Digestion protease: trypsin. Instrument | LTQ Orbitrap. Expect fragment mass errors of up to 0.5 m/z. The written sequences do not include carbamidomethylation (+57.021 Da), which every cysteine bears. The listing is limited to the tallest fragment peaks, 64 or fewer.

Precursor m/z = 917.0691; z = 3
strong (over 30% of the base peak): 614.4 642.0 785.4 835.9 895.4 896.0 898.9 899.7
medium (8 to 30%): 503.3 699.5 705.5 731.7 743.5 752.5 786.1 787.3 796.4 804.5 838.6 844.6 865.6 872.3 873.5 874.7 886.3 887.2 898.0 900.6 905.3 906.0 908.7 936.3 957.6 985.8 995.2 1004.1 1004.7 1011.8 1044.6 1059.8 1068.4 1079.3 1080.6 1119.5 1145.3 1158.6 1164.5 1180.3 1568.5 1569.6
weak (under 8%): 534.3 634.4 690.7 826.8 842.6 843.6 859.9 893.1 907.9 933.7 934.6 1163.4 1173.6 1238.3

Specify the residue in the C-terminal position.
K, that is, lysine.

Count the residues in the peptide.
The peptide has 25 residues.

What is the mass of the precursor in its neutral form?
M = (m/z − 1.00728) × 3 = 2748.185 Da.

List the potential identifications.
TDDEESSNSNTPSNINSDVEPIEQK (firm, 99%)

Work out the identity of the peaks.
785.4,y14^2+
614.4,y5
835.9,y15^2+
1180.3,b11
1080.6,y20^2+
1004.1,b19^2+
743.5,y6
995.2,b19-H2O^2+
1158.6,y10
787.3,b15-H2O^2+
1079.3,b10
1068.4,b20^2+
1145.3,y21^2+
1044.6,y9
957.6,y8
1569.6,y14
796.4,b15^2+
1164.5,b22-H2O^2+
936.3,y17^2+
844.6,b16-H2O^2+
1163.4,b11-NH3
1238.3,b23^2+
1173.6,b22^2+
893.1,y16^2+
842.6,y7

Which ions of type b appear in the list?
b10, b11, b15, b19, b20, b22 and b23.

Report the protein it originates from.
M-phase phosphoprotein 6 homolog (MPP6, P53725), residues 26 to 50.

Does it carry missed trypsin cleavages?
Zero.